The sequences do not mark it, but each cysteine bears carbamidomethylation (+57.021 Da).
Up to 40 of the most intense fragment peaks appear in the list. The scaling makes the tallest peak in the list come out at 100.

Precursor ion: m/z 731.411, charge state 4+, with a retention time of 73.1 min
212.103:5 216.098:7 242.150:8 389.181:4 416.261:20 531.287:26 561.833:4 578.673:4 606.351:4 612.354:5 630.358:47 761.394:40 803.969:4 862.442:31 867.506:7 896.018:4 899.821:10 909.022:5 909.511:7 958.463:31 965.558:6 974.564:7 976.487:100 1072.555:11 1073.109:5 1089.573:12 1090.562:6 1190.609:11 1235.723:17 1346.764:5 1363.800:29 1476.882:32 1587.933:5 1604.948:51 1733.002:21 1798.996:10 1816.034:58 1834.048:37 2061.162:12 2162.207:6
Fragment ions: 216.098 -> internal NT, 242.150 -> internal LQ, 416.261 -> y3, 531.287 -> y4, 561.833 -> b10++, 630.358 -> y5, 761.394 -> y6, 862.442 -> y7, 909.022 -> b16-NH3++, 958.463 -> y8-H2O, 965.558 -> b17-NH3++, 976.487 -> y8, 1072.555 -> y9-NH3, 1073.109 -> b19-NH3++, 1089.573 -> y9, 1190.609 -> y10, 1346.764 -> b12-NH3, 1363.800 -> b12, 1476.882 -> b13, 1587.933 -> b14-NH3, 1604.948 -> b14, 1733.002 -> b15, 1816.034 -> b16-H2O, 1834.048 -> b16, 2061.162 -> b18, 2162.207 -> b19
Rank 1: KIERPAKGEILQLQQTINTMVDQLR (0.99)
Mods: none | Calculated mass: 2921.6121 Da | Backbone bonds with an ion: 12 of 24 | Neutral mass: 2921.615 Da

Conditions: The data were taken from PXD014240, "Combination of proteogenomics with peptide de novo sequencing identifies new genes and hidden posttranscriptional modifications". The sample was taken from Sordaria macrospora. The sample: strain: R19027 (wild type); genotype: wild type; genome: PRJNA391581; material: mycelium; time: 7 days; medium: BMM liquid medium; method: trypsin digestion, pH 8. Proteolysis was carried out with trypsin.